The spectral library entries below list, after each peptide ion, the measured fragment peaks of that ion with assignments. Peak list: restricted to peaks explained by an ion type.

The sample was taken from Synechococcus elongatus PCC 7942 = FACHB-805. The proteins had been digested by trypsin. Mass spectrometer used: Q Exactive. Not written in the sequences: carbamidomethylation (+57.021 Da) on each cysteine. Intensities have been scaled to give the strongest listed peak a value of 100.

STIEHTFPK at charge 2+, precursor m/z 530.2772
110.072	59	Imm-H
120.081	20	Imm-F
129.102	47	y_1-18
130.086	16	y_1-17
147.113	45	y_1
161.092	56	a_2
171.076	17	b_2-18
187.144	33	TI-28 internal
189.087	45	b_2
215.139	12	TI internal
221.103	15	HT-18 internal
226.155	30	y_2-18
239.114	22	HT internal
243.134	8	IE internal
244.165	100	y_2
245.128	6	FP internal
249.098	13	EH-18 internal
267.109	24	EH internal
284.160	16	b_3-18
315.174	7	y_5^2+
350.144	30	EHT-18 internal
368.154	16	EHT internal
380.193	10	IEH internal
386.182	9	HTF internal
391.234	30	y_3
436.240	10	y_7^2+
481.241	13	TIEH internal
492.282	13	y_4
515.224	8	EHTF internal
568.272	10	b_5
629.342	23	y_5
651.309	14	b_6-18
669.319	9	b_6
740.372	8	y_6-18
758.379	37	y_6
798.373	8	b_7-18
871.464	14	y_7
Est. probability: 99%